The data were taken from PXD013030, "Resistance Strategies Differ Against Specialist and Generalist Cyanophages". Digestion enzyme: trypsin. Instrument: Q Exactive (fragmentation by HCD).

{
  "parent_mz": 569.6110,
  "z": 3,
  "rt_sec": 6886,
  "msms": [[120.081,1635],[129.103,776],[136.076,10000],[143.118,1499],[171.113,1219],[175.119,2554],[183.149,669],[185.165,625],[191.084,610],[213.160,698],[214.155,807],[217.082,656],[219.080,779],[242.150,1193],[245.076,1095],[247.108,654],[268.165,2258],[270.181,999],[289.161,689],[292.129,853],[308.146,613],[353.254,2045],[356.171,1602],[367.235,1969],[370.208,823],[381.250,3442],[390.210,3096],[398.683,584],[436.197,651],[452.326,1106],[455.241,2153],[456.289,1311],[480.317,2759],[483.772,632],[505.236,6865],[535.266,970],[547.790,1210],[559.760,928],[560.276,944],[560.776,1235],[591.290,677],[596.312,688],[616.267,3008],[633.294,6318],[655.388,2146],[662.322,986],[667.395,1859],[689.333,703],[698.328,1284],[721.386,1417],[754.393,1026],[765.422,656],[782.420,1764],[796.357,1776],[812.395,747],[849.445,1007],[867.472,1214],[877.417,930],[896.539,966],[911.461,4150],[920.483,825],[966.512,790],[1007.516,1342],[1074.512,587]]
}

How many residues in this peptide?
14 amino acid residues.

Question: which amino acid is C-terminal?
Arginine, R.

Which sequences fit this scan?
FAHVLVDEYQDTNR
Conf.: firm, 99%

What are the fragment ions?
y_1: 175.119
y_2: 289.161
y_3: 390.210
y_4: 505.236
y_5: 633.294
y_6: 796.357
y_6++: 398.683
b_3: 356.171
b_4: 455.241
b_6: 667.395
b_7: 782.420
b_8: 911.461
y_5-NH3: 616.267
y_5-H2O++: 308.146
VL-CO internal: 185.165
VL internal: 213.160
DT internal: 217.082
DE internal: 245.076
YQ internal: 292.129
Imm-F: 120.081
Imm-Y: 136.076

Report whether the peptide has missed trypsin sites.
No missed sites.

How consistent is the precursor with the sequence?
Using the theoretical m/z of 569.6093, one obtains an error of +3.0 ppm.

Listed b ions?
b3, b4, b6, b7 and b8.

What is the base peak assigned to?
m/z 136.076 = Imm-Y; the immonium ion of tyrosine.